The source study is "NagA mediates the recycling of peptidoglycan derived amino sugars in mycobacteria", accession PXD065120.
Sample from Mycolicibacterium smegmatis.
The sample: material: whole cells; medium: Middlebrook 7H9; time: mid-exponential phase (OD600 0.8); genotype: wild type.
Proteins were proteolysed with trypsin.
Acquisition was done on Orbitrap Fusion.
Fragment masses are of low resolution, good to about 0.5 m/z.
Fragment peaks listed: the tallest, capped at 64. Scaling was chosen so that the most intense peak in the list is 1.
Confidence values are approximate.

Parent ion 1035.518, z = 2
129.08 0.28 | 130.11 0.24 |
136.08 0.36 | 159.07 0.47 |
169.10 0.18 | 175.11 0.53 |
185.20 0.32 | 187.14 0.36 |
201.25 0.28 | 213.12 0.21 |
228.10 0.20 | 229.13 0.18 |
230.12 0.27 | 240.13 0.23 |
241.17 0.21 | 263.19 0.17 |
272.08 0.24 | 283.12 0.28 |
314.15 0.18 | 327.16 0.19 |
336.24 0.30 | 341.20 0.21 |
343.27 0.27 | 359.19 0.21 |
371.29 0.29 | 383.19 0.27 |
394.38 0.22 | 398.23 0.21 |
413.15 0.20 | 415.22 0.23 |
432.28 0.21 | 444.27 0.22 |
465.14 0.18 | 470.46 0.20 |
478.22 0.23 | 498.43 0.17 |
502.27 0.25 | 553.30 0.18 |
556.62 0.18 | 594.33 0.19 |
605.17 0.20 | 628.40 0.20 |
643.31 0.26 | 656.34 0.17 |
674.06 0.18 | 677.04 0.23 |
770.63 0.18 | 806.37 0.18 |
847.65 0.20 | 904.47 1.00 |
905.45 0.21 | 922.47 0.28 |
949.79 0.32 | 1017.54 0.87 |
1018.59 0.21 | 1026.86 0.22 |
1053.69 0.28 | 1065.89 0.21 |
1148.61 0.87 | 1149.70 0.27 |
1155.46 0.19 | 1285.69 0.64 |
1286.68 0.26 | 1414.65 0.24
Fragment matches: y1 +R 175.11, y4 +TGV 432.28, y9 904.47, y10 +I 1017.54, y11 +M 1148.61, y12 +H 1285.69, y12++ 643.31, y13 +E 1414.65, y18++ 949.79, b3 +GDG 230.12, b5 +VD 444.27, b7 +VL 656.34, b9 +EH 922.47, y3-NH3 314.15, y4-NH3 415.22, y6-H2O or a7 628.40, y9 13C 905.45, y10 13C 1018.59, y11 13C 1149.70, y12 13C 1286.68
Match: GDGVDVLEHMIGSNTLTGVR, probability 0.99
Mods: none
Calculated mass: 2069.0212 Da
Matched intensity: 42%
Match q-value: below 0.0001
Species: Mycolicibacterium smegmatis
Precursor neutral mass: 2069.021 Da